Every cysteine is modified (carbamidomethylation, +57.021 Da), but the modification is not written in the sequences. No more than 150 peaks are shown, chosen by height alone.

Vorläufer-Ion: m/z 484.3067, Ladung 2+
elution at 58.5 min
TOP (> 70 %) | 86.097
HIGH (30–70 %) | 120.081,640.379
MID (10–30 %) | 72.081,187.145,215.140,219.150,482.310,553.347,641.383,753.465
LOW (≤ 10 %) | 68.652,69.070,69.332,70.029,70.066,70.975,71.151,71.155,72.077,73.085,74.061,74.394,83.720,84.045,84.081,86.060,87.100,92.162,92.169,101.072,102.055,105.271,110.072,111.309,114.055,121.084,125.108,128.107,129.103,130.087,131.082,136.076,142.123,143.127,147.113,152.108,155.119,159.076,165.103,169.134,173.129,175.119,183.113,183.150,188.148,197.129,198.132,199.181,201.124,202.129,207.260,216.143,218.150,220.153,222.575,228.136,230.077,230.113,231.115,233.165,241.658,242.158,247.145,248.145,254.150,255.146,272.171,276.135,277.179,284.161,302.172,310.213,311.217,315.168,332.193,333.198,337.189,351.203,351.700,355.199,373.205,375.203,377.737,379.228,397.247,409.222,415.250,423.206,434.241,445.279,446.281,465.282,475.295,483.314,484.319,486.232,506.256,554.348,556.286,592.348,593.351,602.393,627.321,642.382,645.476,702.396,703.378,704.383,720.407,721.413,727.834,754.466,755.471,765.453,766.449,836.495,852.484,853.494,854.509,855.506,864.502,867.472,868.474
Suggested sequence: LTISAPLPR
Posterior probability: 0.99
Formula: C44H78N12O12; Calculated monoisotopic mass: 966.5862 Da; Precursor mass error: +13.0 ppm; Explained intensity: 59%; Backbone bonds with an ion: 7 of 8; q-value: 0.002; Protein: Dynamin-3 (Dnm3, Q8BZ98); Position in protein: 774-782; Species: Mus musculus; Order not fixed by the main ion series: P6-L7
Explained peaks:
- P immonium, 70.07
- T immonium, 74.06
- L/I immonium, 86.10
- L/I immonium isotope, 87.10
- int(SA-CO), 131.08
- int(SA), 159.08
- int(IS-CO), 173.13
- y1, 175.12
- int(IS-H2O), 183.11
- a2, 187.15
- a2 isotope, 188.15
- b2-H2O, 197.13
- b2-H2O isotope, 198.13
- int(IS), 201.12
- int(IS) isotope, 202.13
- b2, 215.14
- b2 isotope, 216.14
- y4(2+), 241.66
- y4(2+) isotope, 242.16
- y2-NH3, 255.15
- y2, 272.17
- y5(2+), 277.18
- int(TIS-H2O), 284.16
- int(TIS), 302.17
- b3-H2O, 310.21
- b3-H2O isotope, 311.22
- b4-H2O, 397.25
- b4, 415.25
- y4-NH3, 465.28
- parent-H2O(2+), 475.30
- y4, 482.31
- y4 isotope, 483.31
- y4 2nd isotope, 484.32
- y5, 553.35
- y5 isotope, 554.35
- y6, 640.38
- y6 isotope, 641.38
- y6 2nd isotope, 642.38
- y7, 753.47
- y7 isotope, 754.47
- y7 2nd isotope, 755.47
- y8-H2O, 836.50
- y8, 854.51
- y8 isotope, 855.51

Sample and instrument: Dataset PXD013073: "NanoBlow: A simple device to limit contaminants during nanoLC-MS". The sample comes from Mus musculus. The study tests a simple gas-curtain device (NanoBlow) that keeps contaminant ions out of the mass spectrometer inlet during nanoLC-MS. A mouse brain tryptic digest was injected repeatedly at two peptide loads to follow contaminant build-up and peptide identifications over many injections. Recorded for this sample: material: brain tryptic digest; dose: 100 ng peptide injected. Cleaved with trypsin. Setup: Q Exactive, HCD.